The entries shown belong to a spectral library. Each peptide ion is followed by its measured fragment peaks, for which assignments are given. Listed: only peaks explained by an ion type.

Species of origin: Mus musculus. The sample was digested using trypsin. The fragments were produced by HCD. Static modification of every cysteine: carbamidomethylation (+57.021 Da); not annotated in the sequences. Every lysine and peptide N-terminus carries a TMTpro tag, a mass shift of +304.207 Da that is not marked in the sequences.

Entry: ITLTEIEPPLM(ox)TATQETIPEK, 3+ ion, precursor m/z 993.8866
230.114 33 TQ internal
308.197 43 PPL internal
418.299 90 b1
451.321 131 y1
455.233 75 PPLM(ox) internal
519.347 49 b2
556.281 35 PPLM(ox)T internal
580.363 32 y2
627.318 37 PPLM(ox)TA internal
632.432 63 b3
677.416 999 y3
733.479 69 b4
790.501 80 y4
844.511 28 b5-H2O
862.522 199 b5
891.548 64 y5
906.510 27 y14-CH4SO²⁺
938.508 66 y14²⁺
975.606 204 b6
1020.591 39 y6
1076.653 34 a7
1086.637 23 b7-H2O
1104.648 762 b7
1201.701 29 b8
1249.699 26 y8
1411.843 25 b10
Confidence in the match: confident, 99%

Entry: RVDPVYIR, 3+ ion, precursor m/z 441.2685
136.076 53 imm. Y
158.092 26 y1-NH3
169.134 38 PV-CO internal
175.119 152 y1
197.129 50 PV internal
231.162 47 b1²⁺
249.160 27 YI-CO internal
271.177 24 y2-NH3
277.155 17 YI internal
288.203 17 y2
305.214 12 cleaved tag
338.209 999 b3²⁺
360.192 61 PVY internal
434.240 35 y3-NH3
436.270 34 b5²⁺
451.267 47 y3
517.802 57 b6²⁺
543.358 21 b2-NH3
550.335 22 y4
630.361 39 y5-NH3
647.387 801 y5
658.384 30 b3-NH3
762.414 13 y6
861.485 16 y7
1034.599 10 b6
Confidence in the match: confident, 99%

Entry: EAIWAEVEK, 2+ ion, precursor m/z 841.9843
159.092 104 imm. W
201.087 94 AE internal
305.215 253 cleaved tag
406.262 104 a1
434.258 497 b1
451.320 806 y1
477.300 69 a2
505.295 613 b2
580.363 373 y2
590.382 175 a3
618.378 999 b3
679.431 356 y3
776.466 105 a4
804.458 453 b4
808.473 374 y4
875.495 365 b5
879.511 445 y5
1004.537 493 b6
1065.590 704 y6
1103.607 291 b7
1178.675 128 y7
1232.651 273 b8
1249.716 187 y8
Confidence in the match: confident, 99%

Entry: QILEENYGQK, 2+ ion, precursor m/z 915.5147
305.214 285 cleaved tag
405.279 146 a1
433.273 999 b1
451.320 541 y1
518.364 136 a2
546.357 666 b2
562.354 47 y2-NH3
579.378 161 y2
631.445 52 a3
636.400 569 y3
659.441 460 b3
760.492 75 a4
788.484 499 b4
799.464 362 y4
889.530 66 a5
896.480 54 y5-NH3
906.511 169 p-H2O²⁺
907.003 447 p-NH3²⁺
913.506 434 y5
917.526 442 b5
1003.571 48 a6
1024.535 52 y6-H2O
1025.518 34 y6-NH3
1031.568 439 b6
1042.547 342 y6
1153.581 62 y7-H2O
1166.637 133 a7
1171.591 414 y7
1194.632 333 b7
1251.653 183 b8
1284.677 469 y8
1351.713 53 a9
1362.690 31 b9-NH3
1379.712 260 b9
1397.760 430 y9
Confidence in the match: confident, 99%